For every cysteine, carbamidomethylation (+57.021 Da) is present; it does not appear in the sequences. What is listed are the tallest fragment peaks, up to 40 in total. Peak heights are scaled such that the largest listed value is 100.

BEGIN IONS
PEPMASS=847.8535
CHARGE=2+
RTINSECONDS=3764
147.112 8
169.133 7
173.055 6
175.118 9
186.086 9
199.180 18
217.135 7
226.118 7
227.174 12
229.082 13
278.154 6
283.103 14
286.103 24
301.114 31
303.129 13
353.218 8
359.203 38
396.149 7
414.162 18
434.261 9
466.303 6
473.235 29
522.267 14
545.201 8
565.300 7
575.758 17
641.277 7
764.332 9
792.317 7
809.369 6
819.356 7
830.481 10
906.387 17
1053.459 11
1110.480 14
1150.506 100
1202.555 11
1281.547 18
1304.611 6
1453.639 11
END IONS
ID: [Acetyl]-ADGQMPFSCHYPSR
Assignment confidence: 0.99
PTMs: acetylation on the N-terminus; Chemical formula: C72H103N21O23S2; Calculated mass: 1693.6977 Da; Mass error: -3.1 ppm; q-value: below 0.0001; Protein's organism: Homo sapiens
What each peak is: 173.055 -> internal DG, 175.118 -> y1, 186.086 -> internal GQ, 229.082 -> b2, 286.103 -> b3, 301.114 -> internal DGQ, 359.203 -> y3, 396.149 -> b4-H2O, 414.162 -> b4, 522.267 -> y4, 545.201 -> b5, 575.758 -> y9++, 641.277 -> y10++, 792.317 -> internal PFSCHY, 819.356 -> y6, 906.387 -> y7, 1053.459 -> y8, 1150.506 -> y9, 1281.547 -> y10

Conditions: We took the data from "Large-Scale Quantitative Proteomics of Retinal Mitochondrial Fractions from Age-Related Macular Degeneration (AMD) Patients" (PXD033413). The sample was prepared from Homo sapiens. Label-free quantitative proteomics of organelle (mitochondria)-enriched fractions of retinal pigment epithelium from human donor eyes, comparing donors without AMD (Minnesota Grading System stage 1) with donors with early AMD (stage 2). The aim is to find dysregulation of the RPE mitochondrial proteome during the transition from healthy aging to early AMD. Recorded for this sample: material: retinal pigment epithelium, organelle-enriched fraction; clinical group: early AMD (Minnesota Grading System stage 2). Proteins were digested with trypsin. Instrument = Orbitrap Fusion Lumos.